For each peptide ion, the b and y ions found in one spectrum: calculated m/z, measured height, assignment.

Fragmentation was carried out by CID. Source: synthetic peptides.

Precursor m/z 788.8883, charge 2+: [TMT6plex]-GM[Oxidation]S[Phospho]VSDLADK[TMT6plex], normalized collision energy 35
```
287.192 , 1 (b1)
376.276 , 45 (y1)
434.227 , 3 (b2)
439.245 , 5 (y6^2)
488.779 , 1 (y7^2)
491.303 , 6 (y2)
562.340 , 6 (y3)
572.278 , 3 (y8^2)
601.225 , 100 (b3)
645.796 , 3 (y9^2)
675.424 , 31 (y4)
700.294 , 3 (b4)
877.483 , 16 (y6)
902.353 , 15 (b6)
976.551 , 11 (y7)
1015.437 , 5 (b7)
1086.474 , 2 (b8)
1143.550 , 1 (y8)
1201.501 , 19 (b9)
```

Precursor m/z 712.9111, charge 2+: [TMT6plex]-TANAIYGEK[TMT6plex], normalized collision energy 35
```
331.218 , 22 (b1)
376.276 , 89 (y1)
402.255 , 14 (b2)
419.747 , 5 (y5^2)
455.266 , 2 (y6^2)
505.318 , 26 (y2)
512.287 , 7 (y7^2)
516.298 , 36 (b3)
547.806 , 5 (y8^2)
562.340 , 58 (y3)
587.335 , 62 (b4)
700.419 , 87 (b5)
725.403 , 100 (y4)
838.487 , 41 (y5)
863.482 , 46 (b6)
909.524 , 38 (y6)
920.504 , 18 (b7)
1023.567 , 47 (y7)
1049.547 , 55 (b8)
1094.604 , 30 (y8)
```

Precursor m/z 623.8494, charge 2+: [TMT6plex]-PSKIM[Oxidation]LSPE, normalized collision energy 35
```
245.113 , 57 (y2)
328.221 , 1 (b4^2)
332.145 , 12 (y3)
401.738 , 11 (b5^2)
414.255 , 1 (b2)
417.225 , 22 (y7^2)
445.229 , 11 (y4)
458.280 , 21 (b6^2)
460.742 , 13 (y8^2)
501.796 , 65 (b7^2)
542.350 , 17 (b3)
550.323 , 28 (b8^2)
592.265 , 100 (y5)
655.434 , 21 (b4)
705.349 , 2 (y6)
802.469 , 11 (b5)
915.553 , 19 (b6)
920.476 , 2 (y8)
1002.586 , 75 (b7)
```

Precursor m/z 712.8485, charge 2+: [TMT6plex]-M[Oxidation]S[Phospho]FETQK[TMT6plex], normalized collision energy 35
```
367.716 , 1 (y4^2)
376.276 , 29 (y1)
377.206 , 11 (b1)
504.334 , 18 (y2)
544.204 , 16 (b2)
605.382 , 47 (y3)
691.272 , 13 (b3)
734.425 , 30 (y4)
820.315 , 26 (b4)
881.493 , 100 (y5)
921.363 , 2 (b5)
1048.491 , 7 (y6)
1049.421 , 9 (b6)
```

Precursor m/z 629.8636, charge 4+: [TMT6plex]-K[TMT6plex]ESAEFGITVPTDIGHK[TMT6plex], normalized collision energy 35
```
257.171 , 37 (y2^2)
285.682 , 27 (y3^2)
342.224 , 40 (y4^2)
358.739 , 7 (b2^2)
376.276 , 52 (y1)
399.737 , 16 (y5^2)
402.255 , 4 (b3^2)
437.261 , 2 (y10^3)
437.774 , 5 (b4^2)
450.261 , 6 (y6^2)
456.268 , 2 (y11^3)
498.787 , 89 (y7^2)
502.295 , 27 (b5^2)
505.291 , 2 (y12^3)
513.335 , 37 (y2)
548.322 , 6 (y8^2)
570.356 , 76 (y3)
571.984 , 5 (y14^3)
575.829 , 23 (b6^2)
587.428 , 5 (b1)
598.845 , 14 (y9^2)
600.995 , 6 (y15^3)
604.340 , 57 (b7^2)
644.009 , 2 (y16^3)
655.388 , 2 (y10^2)
660.882 , 65 (b8^2)
683.440 , 19 (y4)
711.406 , 100 (b9^2)
714.393 , 23 (b16^3)
716.471 , 4 (b2)
757.432 , 8 (y12^2)
760.940 , 95 (b10^2)
798.467 , 7 (y5)
803.503 , 1 (b3)
821.954 , 4 (y13^2)
857.472 , 5 (y14^2)
859.990 , 4 (b12^2)
874.540 , 2 (b4)
899.515 , 8 (y6)
900.988 , 6 (y15^2)
917.504 , 84 (b13^2)
965.510 , 1 (y16^2)
974.046 , 11 (b14^2)
996.568 , 40 (y7)
1002.556 , 29 (b15^2)
1003.582 , 10 (b5)
1320.756 , 1 (b8)
1520.872 , 5 (b10)
```

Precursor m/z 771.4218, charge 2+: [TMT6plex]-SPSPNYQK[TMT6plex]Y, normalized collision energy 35
```
317.202 , 49 (b1)
414.255 , 2 (b2)
472.756 , 5 (y5^2)
501.287 , 22 (b3)
521.282 , 24 (y6^2)
539.339 , 25 (y2)
564.798 , 5 (y7^2)
598.340 , 1 (b4)
613.324 , 11 (y8^2)
667.398 , 39 (y3)
680.885 , 81 (b8^2)
712.383 , 7 (b5)
830.461 , 13 (y4)
875.446 , 10 (b6)
944.504 , 5 (y5)
1003.505 , 10 (b7)
1041.557 , 39 (y6)
1128.589 , 8 (y7)
1225.641 , 100 (y8)
```

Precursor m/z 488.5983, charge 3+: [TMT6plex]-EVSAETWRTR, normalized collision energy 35
```
175.119 , 11 (y1)
216.638 , 1 (y3^2)
276.167 , 12 (y2)
309.677 , 8 (y4^2)
359.213 , 13 (b1)
360.201 , 100 (y5^2)
424.722 , 5 (y6^2)
432.268 , 6 (y3)
458.281 , 18 (b2)
460.241 , 5 (y7^2)
503.757 , 6 (y8^2)
545.313 , 25 (b3)
553.291 , 31 (y9^2)
594.814 , 26 (b8^2)
616.350 , 32 (b4)
618.347 , 13 (y4)
645.338 , 29 (b9^2)
719.395 , 5 (y5)
745.393 , 52 (b5)
846.441 , 8 (b6)
```

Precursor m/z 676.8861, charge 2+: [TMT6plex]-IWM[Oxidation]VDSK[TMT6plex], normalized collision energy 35
```
343.254 , 20 (b1)
463.308 , 100 (y2)
529.334 , 10 (b2)
578.335 , 10 (y3)
890.464 , 50 (b5)
1010.518 , 20 (y6)
```